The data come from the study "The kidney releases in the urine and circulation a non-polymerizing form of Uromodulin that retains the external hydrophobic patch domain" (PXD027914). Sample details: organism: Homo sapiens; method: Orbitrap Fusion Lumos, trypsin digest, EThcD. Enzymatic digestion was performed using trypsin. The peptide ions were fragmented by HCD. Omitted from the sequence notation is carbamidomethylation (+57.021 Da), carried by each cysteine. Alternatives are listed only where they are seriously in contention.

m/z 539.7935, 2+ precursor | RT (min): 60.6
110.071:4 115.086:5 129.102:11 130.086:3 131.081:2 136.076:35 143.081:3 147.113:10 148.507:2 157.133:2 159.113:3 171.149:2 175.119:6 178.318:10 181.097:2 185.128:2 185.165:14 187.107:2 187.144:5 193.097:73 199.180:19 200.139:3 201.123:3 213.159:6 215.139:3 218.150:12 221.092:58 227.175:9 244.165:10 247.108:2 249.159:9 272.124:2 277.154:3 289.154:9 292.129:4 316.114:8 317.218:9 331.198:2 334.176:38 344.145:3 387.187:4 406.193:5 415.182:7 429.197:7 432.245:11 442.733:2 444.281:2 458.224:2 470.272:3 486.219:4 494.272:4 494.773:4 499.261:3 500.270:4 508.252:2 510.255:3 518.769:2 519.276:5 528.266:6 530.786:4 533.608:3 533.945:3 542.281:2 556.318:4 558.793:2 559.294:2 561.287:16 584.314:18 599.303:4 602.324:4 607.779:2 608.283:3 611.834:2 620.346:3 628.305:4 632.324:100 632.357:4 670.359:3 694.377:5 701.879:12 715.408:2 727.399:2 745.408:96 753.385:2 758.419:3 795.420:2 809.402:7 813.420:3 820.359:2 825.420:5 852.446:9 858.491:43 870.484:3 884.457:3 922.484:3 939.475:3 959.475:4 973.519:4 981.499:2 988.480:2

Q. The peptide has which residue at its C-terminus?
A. Lysine, K.

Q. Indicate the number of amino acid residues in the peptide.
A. The peptide has 10 residues.

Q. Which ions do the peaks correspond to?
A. 129.102 [y1-H2O], 130.086 [y1-NH3], 136.076 [immonium Y], 147.113 [y1], 157.133 [internal-LA-CO], 185.128 [internal-LA], 193.097 [a2], 199.180 [internal-LL-CO], 200.139 [y2-H2O], 201.123 [y2-NH3], 218.150 [y2], 221.092 [b2], 227.175 [internal-LL], 249.159 [internal-YL-CO], 277.154 [internal-YL], 316.114 [internal-AED], 317.218 [y3], 334.176 [b3], 344.145 [internal-EDV], 415.182 [internal-AEDV], 429.197 [internal-LAED], 432.245 [y4], 530.786 [p-H2O²⁺], 561.287 [y5], 632.324 [y6], 727.399 [y7-H2O], 745.408 [y7], 858.491 [y8]

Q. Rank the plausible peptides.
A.
#1 GYLLAEDVAK, probability 0.99
Further peaks fit a co-eluting peptide: SAIDALYEAK/2 at m/z 540.78, with 387.187 [b4], 458.224 [b5], 510.255 [y4], 694.377 [y6], 809.402 [y7], 922.484 [y8]